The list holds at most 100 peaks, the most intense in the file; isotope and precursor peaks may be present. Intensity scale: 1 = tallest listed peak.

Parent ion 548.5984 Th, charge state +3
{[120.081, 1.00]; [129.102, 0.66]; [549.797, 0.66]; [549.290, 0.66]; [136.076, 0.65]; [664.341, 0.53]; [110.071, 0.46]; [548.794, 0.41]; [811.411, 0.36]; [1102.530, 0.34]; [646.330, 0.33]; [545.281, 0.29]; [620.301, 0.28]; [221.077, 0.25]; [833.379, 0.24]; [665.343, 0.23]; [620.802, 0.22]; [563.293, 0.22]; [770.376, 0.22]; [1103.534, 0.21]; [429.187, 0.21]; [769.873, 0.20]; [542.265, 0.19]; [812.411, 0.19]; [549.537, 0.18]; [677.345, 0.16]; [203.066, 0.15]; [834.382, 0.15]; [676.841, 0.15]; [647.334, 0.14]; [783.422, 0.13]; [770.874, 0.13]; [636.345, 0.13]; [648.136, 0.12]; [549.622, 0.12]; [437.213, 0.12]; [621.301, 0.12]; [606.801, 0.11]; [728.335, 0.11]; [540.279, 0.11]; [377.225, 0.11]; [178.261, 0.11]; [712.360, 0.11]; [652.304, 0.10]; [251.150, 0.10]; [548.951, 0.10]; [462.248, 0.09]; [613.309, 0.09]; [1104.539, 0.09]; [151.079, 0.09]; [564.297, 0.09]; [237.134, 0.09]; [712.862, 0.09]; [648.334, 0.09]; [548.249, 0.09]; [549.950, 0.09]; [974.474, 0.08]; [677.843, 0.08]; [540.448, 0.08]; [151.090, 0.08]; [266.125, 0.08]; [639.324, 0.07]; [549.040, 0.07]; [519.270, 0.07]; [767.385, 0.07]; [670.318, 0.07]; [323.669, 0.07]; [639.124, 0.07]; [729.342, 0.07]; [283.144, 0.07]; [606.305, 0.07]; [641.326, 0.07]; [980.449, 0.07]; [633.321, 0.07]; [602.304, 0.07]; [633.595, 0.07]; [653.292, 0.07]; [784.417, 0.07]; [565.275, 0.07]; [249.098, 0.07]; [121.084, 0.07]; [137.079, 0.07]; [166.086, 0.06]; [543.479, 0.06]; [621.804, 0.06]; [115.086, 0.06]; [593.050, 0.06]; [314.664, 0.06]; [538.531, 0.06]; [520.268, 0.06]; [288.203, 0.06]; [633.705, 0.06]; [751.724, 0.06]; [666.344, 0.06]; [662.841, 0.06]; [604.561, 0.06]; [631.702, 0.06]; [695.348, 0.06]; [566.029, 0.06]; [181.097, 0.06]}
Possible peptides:
#1 SRFATTFYQHLADS [99%]
Modifications: none; Calculated monoisotopic mass: 1642.7740 Da; Precursor error: -0.4 ppm; Cleavages seen: 10 of 13; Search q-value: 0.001; Protein's organism: Homo sapiens; Measured neutral mass: 1642.773 Da; Order taken from the database: S1-A4
Peak labels:
imm H 110.07
imm F 120.08
imm F M+1 121.08
imm Y 136.08
imm Y M+1 137.08
y2-H2O+ 203.07
y2+ 221.08
int. HL 251.15
int. QH 266.13
b6-H2O++ 323.67
int. YQH 429.19
int. HLAD 437.21
b4+ 462.25
b5-H2O+ 545.28
b5+ 563.29
b5+ M+1 564.30
b10++ 620.30
b10++ M+1 620.80
b10++ M+2 621.30
b10++ M+3 621.80
a6+ 636.35
b6-H2O+ 646.33
b6-H2O+ M+1 647.33
b6-H2O+ M+2 648.33
y6-H2O+ 652.30
y6-NH3+ 653.29
b6+ 664.34
b6+ M+1 665.34
b6+ M+2 666.34
y6+ 670.32
b11++ 676.84
b11++ M+1 677.35
b11++ M+2 677.84
b12++ 712.36
b12++ M+1 712.86
b13++ 769.87
b13++ M+1 770.38
b13++ M+2 770.87
b7+ 811.41
b7+ M+1 812.41
y7+ 833.38
y7+ M+1 834.38
b8+ 974.47
y8+ 980.45
b9+ 1102.53
b9+ M+1 1103.53
b9+ M+2 1104.54

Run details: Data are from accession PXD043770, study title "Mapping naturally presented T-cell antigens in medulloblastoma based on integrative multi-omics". The sample comes from Homo sapiens. Sample details: material: brain tumor tissue; clinical group: medulloblastoma; extract: HLA class II immunoprecipitation (Tü39 and L243). Protease digestion: not performed. Data were collected with HCD fragmentation on Orbitrap Fusion Lumos.